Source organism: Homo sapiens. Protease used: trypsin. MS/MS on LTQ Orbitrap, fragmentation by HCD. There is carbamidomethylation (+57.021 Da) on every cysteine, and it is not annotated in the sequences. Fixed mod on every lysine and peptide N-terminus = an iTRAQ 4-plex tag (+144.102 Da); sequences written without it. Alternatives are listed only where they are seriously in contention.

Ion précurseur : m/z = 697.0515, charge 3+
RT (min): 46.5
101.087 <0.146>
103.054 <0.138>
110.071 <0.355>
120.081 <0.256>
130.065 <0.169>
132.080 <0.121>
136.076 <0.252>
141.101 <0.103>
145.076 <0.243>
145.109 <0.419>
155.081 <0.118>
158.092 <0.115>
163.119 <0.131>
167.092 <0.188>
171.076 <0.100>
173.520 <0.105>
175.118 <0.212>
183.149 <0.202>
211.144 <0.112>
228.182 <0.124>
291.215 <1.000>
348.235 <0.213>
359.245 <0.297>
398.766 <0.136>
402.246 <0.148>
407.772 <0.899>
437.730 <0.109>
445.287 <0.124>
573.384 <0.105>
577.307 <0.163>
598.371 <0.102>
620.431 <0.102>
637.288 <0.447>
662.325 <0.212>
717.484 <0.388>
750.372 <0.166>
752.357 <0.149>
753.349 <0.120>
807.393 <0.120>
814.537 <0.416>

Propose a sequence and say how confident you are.
FCGQLGSPLGNPPGKK
Confidence: highly likely
Lower-ranked matches: none found

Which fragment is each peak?
Imm-F	120.081
tag ion	145.109
internal-PG	155.081
internal-PL-CO	183.149
internal-PL	211.144
y1	291.215
y4++	359.245
y5++	407.772
y9++	598.371
y3	620.431
b4	637.288
y4	717.484
b5	750.372
b6	807.393
y5	814.537

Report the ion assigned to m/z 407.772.
It is y5++ at m/z 407.772: the last 5 residues (PPGKK), charge 2+.